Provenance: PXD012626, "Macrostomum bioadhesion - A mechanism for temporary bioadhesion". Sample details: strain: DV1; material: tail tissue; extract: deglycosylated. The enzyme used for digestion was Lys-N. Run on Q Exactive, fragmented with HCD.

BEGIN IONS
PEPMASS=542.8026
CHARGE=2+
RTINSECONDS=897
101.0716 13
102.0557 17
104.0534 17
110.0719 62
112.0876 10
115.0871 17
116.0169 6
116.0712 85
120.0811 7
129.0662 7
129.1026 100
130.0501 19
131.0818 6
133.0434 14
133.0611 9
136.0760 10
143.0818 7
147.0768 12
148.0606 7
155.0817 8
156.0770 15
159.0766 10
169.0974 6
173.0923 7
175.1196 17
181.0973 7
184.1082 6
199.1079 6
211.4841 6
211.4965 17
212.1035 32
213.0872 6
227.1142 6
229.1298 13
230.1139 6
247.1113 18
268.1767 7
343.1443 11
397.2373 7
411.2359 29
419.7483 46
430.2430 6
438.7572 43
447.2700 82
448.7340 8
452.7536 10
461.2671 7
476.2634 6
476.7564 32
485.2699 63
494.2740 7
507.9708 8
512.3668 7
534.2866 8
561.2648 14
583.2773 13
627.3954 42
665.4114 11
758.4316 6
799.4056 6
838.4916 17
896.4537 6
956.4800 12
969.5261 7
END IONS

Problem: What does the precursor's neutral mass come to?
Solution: 1083.591 Da, obtained as 2 × (m/z − 1.00728).

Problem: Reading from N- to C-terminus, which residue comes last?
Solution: Proline (P)

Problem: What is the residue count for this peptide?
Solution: 9 residues in total.

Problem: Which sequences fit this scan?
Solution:
1) KRVKDPNMP (confidence 99%)

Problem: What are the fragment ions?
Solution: y1 (116.0712), b8²⁺ (485.2699), b7²⁺ (419.7483), b5 (627.3954), b8-NH3²⁺ (476.7564), b7-NH3²⁺ (411.2359), y2 (247.1113), Imm-M (104.0534), b7 (838.4916), y3-H2O (343.1443), Imm-R-NH3 (112.0876), parent-NH3²⁺ (534.2866), b8 (969.5261), b4 (512.3668), b2-NH3 (268.1767), b8-H2O²⁺ (476.2634)

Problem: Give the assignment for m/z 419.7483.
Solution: m/z 419.7483 is b7²⁺: the first 7 residues (KRVKDPN), charge 2+.

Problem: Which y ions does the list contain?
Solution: y1 and y2.

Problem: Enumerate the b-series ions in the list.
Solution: b4, b5, b7 and b8.